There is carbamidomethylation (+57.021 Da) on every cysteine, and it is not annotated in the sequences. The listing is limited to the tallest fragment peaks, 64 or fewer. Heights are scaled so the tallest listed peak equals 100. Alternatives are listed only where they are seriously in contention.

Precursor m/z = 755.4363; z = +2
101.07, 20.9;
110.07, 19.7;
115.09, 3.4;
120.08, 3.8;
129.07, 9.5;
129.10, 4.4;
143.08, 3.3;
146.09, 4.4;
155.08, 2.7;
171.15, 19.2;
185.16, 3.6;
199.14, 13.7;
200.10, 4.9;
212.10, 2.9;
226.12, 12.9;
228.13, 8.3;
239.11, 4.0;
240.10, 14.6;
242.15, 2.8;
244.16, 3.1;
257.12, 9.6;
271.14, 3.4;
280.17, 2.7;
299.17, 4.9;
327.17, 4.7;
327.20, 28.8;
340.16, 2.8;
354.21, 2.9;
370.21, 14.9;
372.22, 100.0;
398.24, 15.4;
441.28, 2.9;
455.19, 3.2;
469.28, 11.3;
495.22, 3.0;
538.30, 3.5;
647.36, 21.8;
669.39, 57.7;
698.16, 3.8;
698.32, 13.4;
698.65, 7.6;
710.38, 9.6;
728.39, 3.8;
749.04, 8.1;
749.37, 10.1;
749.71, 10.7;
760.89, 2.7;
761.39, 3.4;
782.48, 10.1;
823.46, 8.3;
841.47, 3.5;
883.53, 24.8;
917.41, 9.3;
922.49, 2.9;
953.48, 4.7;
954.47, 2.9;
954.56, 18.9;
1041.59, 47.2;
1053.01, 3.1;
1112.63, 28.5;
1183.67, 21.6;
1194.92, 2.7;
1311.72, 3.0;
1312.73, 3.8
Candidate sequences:
- VVQAASATLPTVPQK [very high, 99%]
Molecular formula: C67H116N18O21; Calculated monoisotopic mass: 1508.8562 Da; Taxon: Homo sapiens; Neutral mass: 1508.858 Da; Residues whose order the peaks leave open: P10-V12, P13-K15
Identified fragments: 101.07 = imm. Q; 115.09 = internal AA-CO; 129.10 = y1-H2O; 143.08 = internal AA; 171.15 = a2; 199.14 = b2; 200.10 = internal QA; 226.12 = internal PQ; 228.13 = internal VQ; 271.14 = internal QAA; 299.17 = internal VQA; 327.20 = b3; 354.21 = y3-H2O; 370.21 = internal VQAA; 372.22 = y3; 398.24 = b4; 441.28 = a5; 469.28 = b5; 538.30 = b6-H2O; 647.36 = y13-H2O++; 669.39 = y6; 710.38 = b8-H2O; 728.39 = b8; 782.48 = y7; 823.46 = b9-H2O; 841.47 = b9; 883.53 = y8; 954.56 = y9; 1041.59 = y10; 1112.63 = y11; 1183.67 = y12; 1311.72 = y13; 1312.73 = y13 M+1

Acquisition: Organism of origin: Homo sapiens. Experimental condition: strain: U2OS; material: cells; method: Q Exactive HF; fraction: F5. Proteins were digested with trypsin. Fragmentation type: HCD.